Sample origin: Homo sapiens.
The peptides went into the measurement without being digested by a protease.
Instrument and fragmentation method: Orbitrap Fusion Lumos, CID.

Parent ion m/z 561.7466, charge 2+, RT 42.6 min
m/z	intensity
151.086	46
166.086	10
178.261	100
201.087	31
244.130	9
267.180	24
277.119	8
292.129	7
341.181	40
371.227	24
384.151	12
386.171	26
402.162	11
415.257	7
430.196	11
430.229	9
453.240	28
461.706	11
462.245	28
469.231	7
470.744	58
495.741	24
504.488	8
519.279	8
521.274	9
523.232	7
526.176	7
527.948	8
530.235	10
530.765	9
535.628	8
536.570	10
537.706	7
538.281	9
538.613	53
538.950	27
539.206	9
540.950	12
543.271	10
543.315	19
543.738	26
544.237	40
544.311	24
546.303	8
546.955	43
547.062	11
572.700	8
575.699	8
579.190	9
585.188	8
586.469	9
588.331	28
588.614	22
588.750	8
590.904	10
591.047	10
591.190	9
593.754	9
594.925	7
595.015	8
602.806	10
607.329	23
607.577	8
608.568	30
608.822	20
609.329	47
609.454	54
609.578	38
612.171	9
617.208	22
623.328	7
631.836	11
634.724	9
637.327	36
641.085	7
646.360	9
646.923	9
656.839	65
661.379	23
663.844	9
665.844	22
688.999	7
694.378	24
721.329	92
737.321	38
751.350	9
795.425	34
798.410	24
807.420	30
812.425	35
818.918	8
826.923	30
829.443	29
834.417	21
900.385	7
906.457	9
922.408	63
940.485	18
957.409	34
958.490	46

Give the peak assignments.
166.086 [y1] | 386.171 [y3] | 523.232 [y4] | 721.329 [y6] | 922.408 [y8] | 461.706 [y8²⁺] | 201.087 [b2] | 402.162 [b4] | 737.321 [b7] | 900.385 [b8] | 957.409 [b9] | 384.151 [b4-H2O]

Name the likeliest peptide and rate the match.
AESNPTHYGF [99%]